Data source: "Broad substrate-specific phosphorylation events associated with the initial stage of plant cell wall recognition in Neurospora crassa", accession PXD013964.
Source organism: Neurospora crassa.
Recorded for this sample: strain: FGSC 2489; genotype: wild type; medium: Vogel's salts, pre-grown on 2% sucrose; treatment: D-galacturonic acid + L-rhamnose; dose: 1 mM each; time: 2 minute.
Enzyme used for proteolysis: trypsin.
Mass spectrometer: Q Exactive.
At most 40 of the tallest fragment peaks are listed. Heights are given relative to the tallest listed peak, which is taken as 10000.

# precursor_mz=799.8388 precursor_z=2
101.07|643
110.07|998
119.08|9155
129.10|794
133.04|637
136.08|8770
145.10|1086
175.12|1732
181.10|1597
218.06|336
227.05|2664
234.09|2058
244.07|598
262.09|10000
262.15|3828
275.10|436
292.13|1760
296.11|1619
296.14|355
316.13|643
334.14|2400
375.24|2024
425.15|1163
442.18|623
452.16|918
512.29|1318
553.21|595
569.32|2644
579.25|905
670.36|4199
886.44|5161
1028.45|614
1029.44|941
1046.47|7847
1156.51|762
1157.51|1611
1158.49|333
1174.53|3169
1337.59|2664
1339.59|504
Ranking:
1. TC(+57.02)YQC(+57.02)SETGHISR, probability 99%
PTMs: carbamidomethylation on C2 and carbamidomethylation on C5
Formula: C63H99N21O24S2
Precursor mass error: +1.1 ppm
Share of listed intensity explained: 74%
Explained peaks: 101.07 (Imm-Q) | 110.07 (Imm-H) | 133.04 (Imm-C(cam)) | 136.08 (Imm-Y) | 175.12 (y1) | 234.09 (a2) | 244.07 (b2-H2O) | 262.09 (b2) | 262.15 (y2) | 292.13 (YQ internal) | 296.14 (TGH internal) | 375.24 (y3) | 425.15 (b3) | 452.16 (C(+57.02)YQ internal) | 512.29 (y4) | 553.21 (b4) | 569.32 (y5) | 579.25 (y10-NH3++) | 670.36 (y6) | 886.44 (y8) | 1029.44 (y9-NH3) | 1046.47 (y9) | 1157.51 (y10-NH3) | 1174.53 (y10) | 1337.59 (y11)